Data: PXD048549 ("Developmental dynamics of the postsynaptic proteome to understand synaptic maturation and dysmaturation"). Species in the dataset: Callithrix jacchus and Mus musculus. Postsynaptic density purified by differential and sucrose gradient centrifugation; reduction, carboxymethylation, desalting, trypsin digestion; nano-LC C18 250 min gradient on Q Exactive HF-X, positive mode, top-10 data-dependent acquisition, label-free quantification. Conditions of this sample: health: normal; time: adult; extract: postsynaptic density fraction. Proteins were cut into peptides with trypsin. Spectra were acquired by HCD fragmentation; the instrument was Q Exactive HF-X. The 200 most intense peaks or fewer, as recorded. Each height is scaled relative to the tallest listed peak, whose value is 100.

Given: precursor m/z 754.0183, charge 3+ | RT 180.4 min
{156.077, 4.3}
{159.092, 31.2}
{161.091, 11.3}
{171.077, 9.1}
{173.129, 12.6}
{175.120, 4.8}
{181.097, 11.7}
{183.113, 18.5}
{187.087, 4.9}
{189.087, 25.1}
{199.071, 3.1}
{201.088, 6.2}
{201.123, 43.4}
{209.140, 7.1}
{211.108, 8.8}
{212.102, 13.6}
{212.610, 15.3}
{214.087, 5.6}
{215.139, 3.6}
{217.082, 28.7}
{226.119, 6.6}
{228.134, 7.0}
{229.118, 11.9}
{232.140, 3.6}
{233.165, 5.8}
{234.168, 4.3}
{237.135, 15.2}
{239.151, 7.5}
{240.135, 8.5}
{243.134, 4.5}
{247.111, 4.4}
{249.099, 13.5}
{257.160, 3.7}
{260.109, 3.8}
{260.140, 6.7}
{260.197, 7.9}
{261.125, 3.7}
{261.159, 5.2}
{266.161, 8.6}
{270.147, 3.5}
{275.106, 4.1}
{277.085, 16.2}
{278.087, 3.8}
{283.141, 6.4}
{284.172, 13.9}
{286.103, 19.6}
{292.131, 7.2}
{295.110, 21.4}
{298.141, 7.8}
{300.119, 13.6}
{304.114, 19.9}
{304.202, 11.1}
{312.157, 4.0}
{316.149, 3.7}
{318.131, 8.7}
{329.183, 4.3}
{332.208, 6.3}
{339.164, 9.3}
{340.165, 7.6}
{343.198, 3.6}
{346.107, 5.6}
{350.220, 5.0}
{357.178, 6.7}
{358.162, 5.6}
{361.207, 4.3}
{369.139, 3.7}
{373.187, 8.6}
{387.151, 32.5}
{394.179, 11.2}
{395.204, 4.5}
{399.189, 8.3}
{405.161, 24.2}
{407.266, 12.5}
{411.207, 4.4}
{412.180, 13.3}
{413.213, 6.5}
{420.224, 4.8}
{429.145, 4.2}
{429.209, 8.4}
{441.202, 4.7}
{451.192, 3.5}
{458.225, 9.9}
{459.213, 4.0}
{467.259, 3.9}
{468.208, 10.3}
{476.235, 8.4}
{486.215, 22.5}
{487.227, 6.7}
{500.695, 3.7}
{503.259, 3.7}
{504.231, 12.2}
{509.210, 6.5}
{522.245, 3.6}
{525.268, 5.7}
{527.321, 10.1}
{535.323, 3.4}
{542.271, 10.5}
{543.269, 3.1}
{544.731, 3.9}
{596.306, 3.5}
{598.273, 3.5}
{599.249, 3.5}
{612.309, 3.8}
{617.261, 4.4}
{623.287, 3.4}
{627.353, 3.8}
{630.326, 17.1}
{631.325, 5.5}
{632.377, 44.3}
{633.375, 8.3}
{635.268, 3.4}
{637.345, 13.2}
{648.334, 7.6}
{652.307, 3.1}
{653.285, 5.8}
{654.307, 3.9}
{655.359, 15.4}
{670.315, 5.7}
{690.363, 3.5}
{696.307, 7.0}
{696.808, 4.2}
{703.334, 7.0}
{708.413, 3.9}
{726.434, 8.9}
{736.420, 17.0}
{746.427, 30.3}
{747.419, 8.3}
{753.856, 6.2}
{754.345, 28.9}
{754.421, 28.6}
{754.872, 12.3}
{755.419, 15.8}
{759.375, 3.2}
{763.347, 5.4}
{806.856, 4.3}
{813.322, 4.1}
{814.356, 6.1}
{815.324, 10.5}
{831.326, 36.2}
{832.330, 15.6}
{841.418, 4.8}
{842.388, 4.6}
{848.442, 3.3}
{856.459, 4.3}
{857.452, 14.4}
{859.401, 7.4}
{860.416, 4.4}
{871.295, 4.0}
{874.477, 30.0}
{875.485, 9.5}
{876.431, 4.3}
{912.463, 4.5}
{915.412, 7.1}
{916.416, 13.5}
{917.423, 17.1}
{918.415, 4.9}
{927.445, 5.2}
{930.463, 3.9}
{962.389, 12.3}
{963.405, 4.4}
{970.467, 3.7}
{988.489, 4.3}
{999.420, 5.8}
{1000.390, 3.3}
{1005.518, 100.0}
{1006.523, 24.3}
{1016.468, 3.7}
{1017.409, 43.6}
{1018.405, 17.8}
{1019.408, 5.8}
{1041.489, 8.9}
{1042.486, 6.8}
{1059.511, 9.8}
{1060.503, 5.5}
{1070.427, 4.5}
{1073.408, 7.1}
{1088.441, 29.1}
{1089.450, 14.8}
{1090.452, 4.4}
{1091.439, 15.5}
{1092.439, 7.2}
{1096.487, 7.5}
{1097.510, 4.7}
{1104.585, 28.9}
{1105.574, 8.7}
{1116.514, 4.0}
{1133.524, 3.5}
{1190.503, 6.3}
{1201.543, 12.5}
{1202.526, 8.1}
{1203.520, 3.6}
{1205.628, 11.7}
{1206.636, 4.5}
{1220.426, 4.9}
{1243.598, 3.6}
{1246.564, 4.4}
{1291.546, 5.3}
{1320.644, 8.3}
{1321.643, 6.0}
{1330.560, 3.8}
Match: EVQKYPNAELAWC[Carboxymethyl]QEEHK
Probability correct: 0.99
Other possibilities: none close
PTMs: carboxymethylation on C13; Formula: C99H146N26O33S; Mass error: +2.8 ppm; Share of listed intensity explained: 27%; Bonds covered: 11 of 17; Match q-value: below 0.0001; Source protein: 2-oxoglutarate dehydrogenase complex component E1 (OGDH, A0A8I3WUL6); Organism: Callithrix jacchus; Order not shown by the fragments: E1-V2, K4-Y5, P6-A8, Q14-E15, H17-K18
Fragment ions: 159.09 [imm. W], 201.12 [a2], 211.11 [b2-H2O], 229.12 [b2], 266.16 [y2-H2O], 283.14 [int PNA], 284.17 [y2], 329.18 [a3], 339.16 [b3-H2O], 357.18 [b3], 369.14 [int QEE-H2O], 387.15 [int QEE], 395.20 [y3-H2O], 412.18 [int PNAE], 413.21 [y3], 420.22 [int QKY], 467.26 [b4-H2O], 500.70 [y7-NH3^2+], 503.26 [int KYPN], 509.21 [y7^2+], 525.27 [int PNAEL], 544.73 [y8^2+], 596.31 [int PNAELA], 630.33 [b5-H2O], 631.33 [b5-H2O isotope], 648.33 [b5], 652.31 [y5-H2O], 653.29 [y5-NH3], 670.32 [y5], 806.86 [y13^2+], 813.32 [y6-H2O], 831.33 [y6], 832.33 [y6 isotope], 841.42 [b7-H2O], 912.46 [b8-H2O], 915.41 [b15-H2O^2+], 930.46 [b8], 1000.39 [y7-NH3], 1016.47 [y16^2+], 1017.41 [y7], 1018.41 [y7 isotope], 1019.41 [y7 2nd isotope], 1041.49 [b9-H2O], 1042.49 [b9-H2O isotope], 1059.51 [b9], 1070.43 [y8-H2O], 1088.44 [y8], 1089.45 [y8 isotope], 1090.45 [y8 2nd isotope], 1201.54 [y9], 1330.56 [y10]